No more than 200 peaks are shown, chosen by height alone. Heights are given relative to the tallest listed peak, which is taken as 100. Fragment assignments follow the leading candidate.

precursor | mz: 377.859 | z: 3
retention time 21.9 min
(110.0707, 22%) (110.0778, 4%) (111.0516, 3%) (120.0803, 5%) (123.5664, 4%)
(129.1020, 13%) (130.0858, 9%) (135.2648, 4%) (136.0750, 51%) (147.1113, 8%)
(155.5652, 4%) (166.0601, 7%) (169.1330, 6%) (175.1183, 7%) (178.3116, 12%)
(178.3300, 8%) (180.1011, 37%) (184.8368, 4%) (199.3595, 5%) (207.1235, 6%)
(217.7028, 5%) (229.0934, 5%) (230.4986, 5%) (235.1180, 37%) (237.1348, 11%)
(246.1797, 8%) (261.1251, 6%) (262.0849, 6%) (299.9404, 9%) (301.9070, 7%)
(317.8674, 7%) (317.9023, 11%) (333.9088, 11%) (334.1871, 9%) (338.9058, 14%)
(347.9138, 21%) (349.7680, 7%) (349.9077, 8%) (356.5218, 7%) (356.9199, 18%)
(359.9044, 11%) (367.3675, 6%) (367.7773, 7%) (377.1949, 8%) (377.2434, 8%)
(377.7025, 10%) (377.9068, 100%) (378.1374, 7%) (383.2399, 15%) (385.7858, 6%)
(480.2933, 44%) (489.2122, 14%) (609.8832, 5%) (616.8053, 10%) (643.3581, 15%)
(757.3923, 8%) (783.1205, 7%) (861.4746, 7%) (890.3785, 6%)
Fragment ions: imm(H) at 110.07, y1-H2O+ at 129.10, y1-NH3+ at 130.09, imm(Y) at 136.08, y1+ at 147.11, y2+ at 246.18, b2+ at 261.13, internal PHV at 334.19, parent-CH4SO+++ at 356.52, y3+ at 383.24, y4+ at 480.29, b4+ at 489.21, y5+ at 643.36, y6+ at 757.39
Best match: LM(ox)NNYPHVK
Chance of being right: 0.99
Competing matches: nothing close
PTMs: oxidation on M2
Formula: C50H78N14O14S
Explained intensity: 32%
Precursor neutral mass: 1130.555 Da
Order taken from the database: L1-M2

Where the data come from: Organisms in this study: Yarrowia lipolytica and Rhodotorula toruloides. Conditions of this sample: strain: IFO0880; material: cells; method: label-free data-dependent acquisition, Orbitrap Fusion Lumos. Proteolytic enzyme: trypsin. Fragmentation mode: HCD.